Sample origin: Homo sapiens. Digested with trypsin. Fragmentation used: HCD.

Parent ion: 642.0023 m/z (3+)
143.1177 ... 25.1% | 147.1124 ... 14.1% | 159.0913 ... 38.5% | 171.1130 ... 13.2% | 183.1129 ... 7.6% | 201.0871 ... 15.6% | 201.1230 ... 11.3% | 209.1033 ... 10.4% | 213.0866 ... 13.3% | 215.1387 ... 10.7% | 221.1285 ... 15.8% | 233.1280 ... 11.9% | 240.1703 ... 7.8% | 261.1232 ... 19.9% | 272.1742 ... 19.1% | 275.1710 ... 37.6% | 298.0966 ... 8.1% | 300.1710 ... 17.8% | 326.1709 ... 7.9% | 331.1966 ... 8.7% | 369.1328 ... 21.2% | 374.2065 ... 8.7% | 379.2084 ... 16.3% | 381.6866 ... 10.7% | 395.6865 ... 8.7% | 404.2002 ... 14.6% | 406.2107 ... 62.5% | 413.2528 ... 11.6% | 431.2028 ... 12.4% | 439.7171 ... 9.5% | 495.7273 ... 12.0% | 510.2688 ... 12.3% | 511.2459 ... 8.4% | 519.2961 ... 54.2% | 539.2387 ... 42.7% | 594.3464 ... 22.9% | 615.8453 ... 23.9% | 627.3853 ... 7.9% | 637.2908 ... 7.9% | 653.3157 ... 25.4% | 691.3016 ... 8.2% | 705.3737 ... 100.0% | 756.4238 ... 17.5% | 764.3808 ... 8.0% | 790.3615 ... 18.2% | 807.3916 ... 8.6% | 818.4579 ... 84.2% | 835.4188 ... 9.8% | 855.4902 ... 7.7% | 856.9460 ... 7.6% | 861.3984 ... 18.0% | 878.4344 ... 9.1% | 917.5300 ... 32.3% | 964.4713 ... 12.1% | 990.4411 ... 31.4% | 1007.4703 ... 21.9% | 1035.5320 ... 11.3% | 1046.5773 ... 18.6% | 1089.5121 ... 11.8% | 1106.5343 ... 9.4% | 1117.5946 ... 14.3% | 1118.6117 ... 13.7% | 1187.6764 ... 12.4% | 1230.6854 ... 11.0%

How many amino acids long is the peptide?
The peptide is 17 residues long.

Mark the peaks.
y6 = 705.3737, y7 = 818.4579, y4 = 406.2107, y5 = 519.2961, b5 = 539.2387, immonium W = 159.0913, y3 = 275.1710, y8 = 917.5300, b9-NH3 = 990.4411, a2 = 143.1177, b9 = 1007.4703, internal AHC[Carbamidomethyl] = 369.1328, internal LW-CO = 272.1742, y9 = 1046.5773, b7-NH3 = 790.3615, b8-NH3 = 861.3984, internal LW = 300.1710, b4 = 379.2084, internal AE = 201.0871, b7²⁺ = 404.2002, y10 = 1117.5946, y1 = 147.1124, b2 = 171.1130, b8-NH3²⁺ = 431.2028, b9-NH3²⁺ = 495.7273, b10-NH3 = 1089.5121, internal LWL = 413.2528, y2-NH3 = 201.1230, internal AH = 209.1033, b8²⁺ = 439.7171, b10 = 1106.5343, b8 = 878.4344, b7-NH3²⁺ = 395.6865, b7 = 807.3916, a5 = 511.2459, internal HC[Carbamidomethyl] = 298.0966

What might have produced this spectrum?
AVAHC[Carbamidomethyl]PK[Carbamyl]AEVLWLMGAK
Conf.: very high

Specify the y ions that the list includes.
y1, y3, y4, y5, y6, y7, y8, y9 and y10.

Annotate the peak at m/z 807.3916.
At m/z 807.3916: b7, corresponding to the first 7 residues (AVAHCPK), charge 1+.